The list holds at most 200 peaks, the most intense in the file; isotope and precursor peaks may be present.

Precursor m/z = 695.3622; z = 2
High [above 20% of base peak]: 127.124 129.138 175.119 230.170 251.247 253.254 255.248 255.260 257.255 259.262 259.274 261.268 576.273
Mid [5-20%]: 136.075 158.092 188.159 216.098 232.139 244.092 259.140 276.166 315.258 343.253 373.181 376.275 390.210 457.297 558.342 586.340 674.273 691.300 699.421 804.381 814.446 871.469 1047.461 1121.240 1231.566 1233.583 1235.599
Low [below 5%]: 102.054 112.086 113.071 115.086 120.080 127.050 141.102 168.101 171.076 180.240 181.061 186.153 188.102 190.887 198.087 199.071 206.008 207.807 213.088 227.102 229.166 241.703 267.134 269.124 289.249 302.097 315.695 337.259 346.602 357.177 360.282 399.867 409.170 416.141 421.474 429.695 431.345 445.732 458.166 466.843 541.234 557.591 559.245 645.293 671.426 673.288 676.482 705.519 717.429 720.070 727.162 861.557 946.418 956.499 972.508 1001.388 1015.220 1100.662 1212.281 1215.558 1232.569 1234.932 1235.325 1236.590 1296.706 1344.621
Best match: [TMT6plex]-INELN[Deamidated]GENTR
Match probability: 99%
Monoisotopic mass: 1388.7099 Da | Precursor error: -0.0 ppm | Explained intensity: 41% | Backbone bonds with an ion: 9 of 9 | Protein: Intraflagellar transport protein 74 (MGAL_10B066030, A0A8B6GD36) | Protein positions: 100-109 | Taxon: Mytilus galloprovincialis | Observed mass: 1388.710 Da | Residues whose order the peaks leave open: none
What each peak is:
y1 175.12
y2 276.17
y3 390.21
y5 576.27
y6 691.30
y7 804.38
y9 1047.46
b1 343.25
b2 457.30
b3 586.34
b4 699.42
b5 814.45
b6 871.47
y1-NH3 158.09
y2-NH3 259.14
y3-NH3 373.18
y5-NH3 559.25
y6-H2O 673.29
y6-NH3 674.27
a1 315.26
a3 558.34
a4 671.43
internal-N[Deamidated]GE 302.10
internal-NEL 357.18
internal-N[Deamidated]GEN 416.14
Imm-E 102.05
Imm-R-NH3 112.09
intact tag 230.17
reporter 127.12
reporter 129.14

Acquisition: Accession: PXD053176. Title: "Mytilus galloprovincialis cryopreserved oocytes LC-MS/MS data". The material is from Mytilus galloprovincialis. The sample: material: oocytes; multiplexed conditions: seawater control, DMSO 1.5 M, ethylene glycol 1.5 M, each cryoprotectant with flash freezing or monitored slow freezing; fraction: 1. The peptides result from digestion with trypsin. Measurements were performed with LTQ Orbitrap Elite as the instrument.